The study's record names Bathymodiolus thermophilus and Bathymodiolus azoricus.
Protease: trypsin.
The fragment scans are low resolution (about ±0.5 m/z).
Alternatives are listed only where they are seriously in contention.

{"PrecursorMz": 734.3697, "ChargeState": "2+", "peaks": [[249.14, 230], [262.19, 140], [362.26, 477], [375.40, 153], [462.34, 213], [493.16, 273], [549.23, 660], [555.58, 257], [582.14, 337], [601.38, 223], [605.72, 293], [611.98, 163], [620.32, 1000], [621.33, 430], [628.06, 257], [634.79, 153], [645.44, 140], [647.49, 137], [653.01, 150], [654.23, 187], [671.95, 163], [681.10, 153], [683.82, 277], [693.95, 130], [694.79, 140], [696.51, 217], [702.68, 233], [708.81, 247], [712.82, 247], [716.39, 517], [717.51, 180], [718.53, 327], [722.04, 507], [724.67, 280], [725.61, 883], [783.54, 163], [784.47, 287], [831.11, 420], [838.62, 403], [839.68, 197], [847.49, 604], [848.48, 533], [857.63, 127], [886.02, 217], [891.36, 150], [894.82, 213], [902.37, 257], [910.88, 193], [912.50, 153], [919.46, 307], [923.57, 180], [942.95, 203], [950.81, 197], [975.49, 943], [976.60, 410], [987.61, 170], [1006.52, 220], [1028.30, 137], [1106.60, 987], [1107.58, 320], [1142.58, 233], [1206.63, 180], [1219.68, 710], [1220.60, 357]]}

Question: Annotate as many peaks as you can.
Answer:
y2 +SR: 262.19
y3 +I: 375.40
y4 +S: 462.34
y5 +S: 549.23
y6 +A: 620.32
y8 +NI: 847.49
y9 +Q: 975.49
y10 +M: 1106.60
y11 +I: 1219.68
y12(2+) +M(ox): 683.82
b2 +TM(ox): 249.14
b3 +I: 362.26
b4 +M: 493.16
b8: 919.46
b9 +S: 1006.52
b11 +SI: 1206.63
b8-NH3: 902.37
precursor-H2O(2+): 725.61
y9 M+1: 976.60
y10 M+1: 1107.58
y11 M+1: 1220.60

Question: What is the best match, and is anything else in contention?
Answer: TM(ox)IMQNIASSISR
Confidence: secure

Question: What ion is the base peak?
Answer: What appears at m/z 620.32 is y6, namely the last 6 residues (ASSISR), charge 1+.

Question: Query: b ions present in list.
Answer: b2, b3, b4, b8, b9 and b11.

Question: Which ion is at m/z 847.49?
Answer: The peak at m/z 847.49 is y8: the last 8 residues (NIASSISR), charge 1+.